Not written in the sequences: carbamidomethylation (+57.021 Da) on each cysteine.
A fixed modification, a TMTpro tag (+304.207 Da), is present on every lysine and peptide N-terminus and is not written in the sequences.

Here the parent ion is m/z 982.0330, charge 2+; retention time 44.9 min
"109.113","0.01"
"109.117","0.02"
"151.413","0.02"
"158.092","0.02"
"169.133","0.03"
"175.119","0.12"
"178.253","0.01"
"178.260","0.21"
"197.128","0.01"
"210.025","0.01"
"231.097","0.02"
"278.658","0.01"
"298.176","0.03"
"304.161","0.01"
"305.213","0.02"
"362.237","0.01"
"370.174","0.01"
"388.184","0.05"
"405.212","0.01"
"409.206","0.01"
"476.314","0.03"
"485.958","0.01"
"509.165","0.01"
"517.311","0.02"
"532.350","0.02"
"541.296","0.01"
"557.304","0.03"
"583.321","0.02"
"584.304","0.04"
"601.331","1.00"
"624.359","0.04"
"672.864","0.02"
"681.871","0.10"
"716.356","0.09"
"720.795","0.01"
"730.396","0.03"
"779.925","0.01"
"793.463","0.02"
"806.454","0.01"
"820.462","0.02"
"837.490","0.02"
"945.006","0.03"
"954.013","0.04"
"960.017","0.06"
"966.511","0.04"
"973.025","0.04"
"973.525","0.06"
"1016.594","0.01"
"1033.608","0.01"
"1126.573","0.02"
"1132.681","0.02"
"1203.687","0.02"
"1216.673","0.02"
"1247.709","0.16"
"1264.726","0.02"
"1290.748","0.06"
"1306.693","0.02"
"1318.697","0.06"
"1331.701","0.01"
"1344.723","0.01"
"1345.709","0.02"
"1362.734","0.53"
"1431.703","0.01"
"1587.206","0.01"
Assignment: GR(me)GFTPVVDDPVTER - highly likely
PTMs: methylation on R2; Formula: C80[13C]7H140N22[15N]2O27; Precursor error: +1.0 ppm; Share of listed intensity explained: 76%; Backbone bonds with an ion: 11 of 14; Protein: LIM zinc-binding domain-containing Nebulette (Nebl, Q9DC07); Measured neutral mass: 1962.051 Da; Order not shown by the fragments: G3-T5, P6-V7
Ions assigned:
ion	m/z
y1-17	158.092
int PV-28	169.133
y1	175.119
int PV	197.128
int TE	231.097
int TPV	298.176
y2	304.161
cleaved tag	305.213
b1	362.237
y3-17	388.184
y3	405.212
b7(2+)	517.311
b2	532.350
y5-18	583.321
y5-17	584.304
y5	601.331
b9(2+)	624.359
b10-18(2+)	672.864
b10(2+)	681.871
y6	716.356
b11(2+)	730.396
b12(2+)	779.925
b5-17	820.462
b5	837.490
prec-18(2+)	973.025
prec-17(2+)	973.525
b7-17	1016.594
b7	1033.608
y10	1126.573
b8	1132.681
b9	1247.709
b10-18	1344.723
b10-17	1345.709
b10	1362.734
y13	1431.703

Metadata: In terms of species, the sample is from Mus musculus. Conditions of this sample: material: heart. Proteins were subjected to digestion with trypsin. Instrument and fragmentation method: Orbitrap Fusion Lumos, HCD.